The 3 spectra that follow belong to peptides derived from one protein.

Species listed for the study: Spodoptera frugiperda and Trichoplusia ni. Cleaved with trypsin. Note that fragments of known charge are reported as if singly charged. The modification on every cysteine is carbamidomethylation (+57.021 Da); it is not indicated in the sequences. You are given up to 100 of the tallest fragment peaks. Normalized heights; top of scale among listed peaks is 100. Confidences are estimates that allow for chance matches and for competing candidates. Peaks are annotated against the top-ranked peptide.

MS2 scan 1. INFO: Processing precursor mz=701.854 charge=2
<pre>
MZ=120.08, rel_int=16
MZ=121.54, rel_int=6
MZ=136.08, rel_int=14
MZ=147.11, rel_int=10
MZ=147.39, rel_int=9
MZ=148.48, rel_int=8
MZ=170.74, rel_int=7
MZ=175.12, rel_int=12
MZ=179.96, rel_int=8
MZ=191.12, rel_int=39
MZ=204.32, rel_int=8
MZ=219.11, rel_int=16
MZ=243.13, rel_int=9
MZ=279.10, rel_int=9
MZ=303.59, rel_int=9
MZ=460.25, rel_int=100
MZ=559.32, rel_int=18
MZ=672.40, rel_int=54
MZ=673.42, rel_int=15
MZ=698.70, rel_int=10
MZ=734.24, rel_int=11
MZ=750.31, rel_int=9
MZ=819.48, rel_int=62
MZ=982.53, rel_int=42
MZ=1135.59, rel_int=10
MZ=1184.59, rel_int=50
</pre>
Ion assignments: 175.12 [y_1], 460.25 [y_4], 559.32 [y_5], 672.40 [y_6], 819.48 [y_7], 982.53 [y_8], 1184.59 [y_10], 219.11 [b_2], 191.12 [a_2], 279.10 [int DY], 120.08 [F immonium], 136.08 [Y immonium]
Best match: AFSDYFLVPTSR
Certainty: 0.99

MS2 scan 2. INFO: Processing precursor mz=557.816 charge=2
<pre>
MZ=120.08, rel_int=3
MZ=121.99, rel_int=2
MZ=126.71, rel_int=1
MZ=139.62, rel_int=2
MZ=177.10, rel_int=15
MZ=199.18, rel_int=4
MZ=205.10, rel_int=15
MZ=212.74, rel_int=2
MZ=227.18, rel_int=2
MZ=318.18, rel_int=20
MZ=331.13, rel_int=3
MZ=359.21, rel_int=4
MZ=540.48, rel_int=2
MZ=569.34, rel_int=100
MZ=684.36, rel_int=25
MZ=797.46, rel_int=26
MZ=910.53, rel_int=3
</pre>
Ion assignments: 359.21 [y_3], 569.34 [y_5], 684.36 [y_6], 797.46 [y_7], 910.53 [y_8], 205.10 [b_2], 318.18 [b_3], 177.10 [a_2], 199.18 [int LL-CO], 227.18 [int LL], 120.08 [F immonium]
Best match: GFLLDPLPSR
Certainty: 0.99

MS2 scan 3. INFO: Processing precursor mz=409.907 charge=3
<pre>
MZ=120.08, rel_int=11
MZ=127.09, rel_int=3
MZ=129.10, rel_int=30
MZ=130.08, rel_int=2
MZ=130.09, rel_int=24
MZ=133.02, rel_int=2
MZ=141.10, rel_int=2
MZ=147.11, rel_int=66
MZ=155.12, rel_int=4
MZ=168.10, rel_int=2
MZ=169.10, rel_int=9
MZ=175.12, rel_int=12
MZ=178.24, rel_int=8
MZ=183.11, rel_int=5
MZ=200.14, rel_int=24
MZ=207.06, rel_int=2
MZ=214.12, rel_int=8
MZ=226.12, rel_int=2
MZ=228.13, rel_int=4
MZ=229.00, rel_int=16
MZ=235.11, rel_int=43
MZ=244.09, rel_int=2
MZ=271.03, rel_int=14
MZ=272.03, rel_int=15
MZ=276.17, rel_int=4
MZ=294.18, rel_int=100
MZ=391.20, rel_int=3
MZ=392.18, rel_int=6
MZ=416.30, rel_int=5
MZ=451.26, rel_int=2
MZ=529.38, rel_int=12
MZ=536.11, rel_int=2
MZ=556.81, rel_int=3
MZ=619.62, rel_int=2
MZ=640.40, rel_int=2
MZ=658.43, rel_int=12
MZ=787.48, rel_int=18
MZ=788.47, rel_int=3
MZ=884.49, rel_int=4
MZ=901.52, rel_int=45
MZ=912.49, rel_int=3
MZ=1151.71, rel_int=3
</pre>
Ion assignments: 175.12 [y_1], 416.30 [y_3], 529.38 [y_4], 658.43 [y_5], 787.48 [y_6], 901.52 [y_7], 451.26 [y_7^2+], 214.12 [b_2], 200.14 [y_3-NH3^2+], 884.49 [y_7-NH3]
Best match: VNINEELIKR
Certainty: 0.99

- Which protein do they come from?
  Probable ATP-dependent RNA helicase spindle-E (LOC113498636, A0A7E5W1P0, Trichoplusia ni).

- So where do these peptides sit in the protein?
  GFLLDPLPSR (6-15), AFSDYFLVPTSR (292-303), VNINEELIKR (1075-1084).

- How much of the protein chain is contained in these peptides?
  The peptides cover 32 of the 1442 residues, i.e. 2%.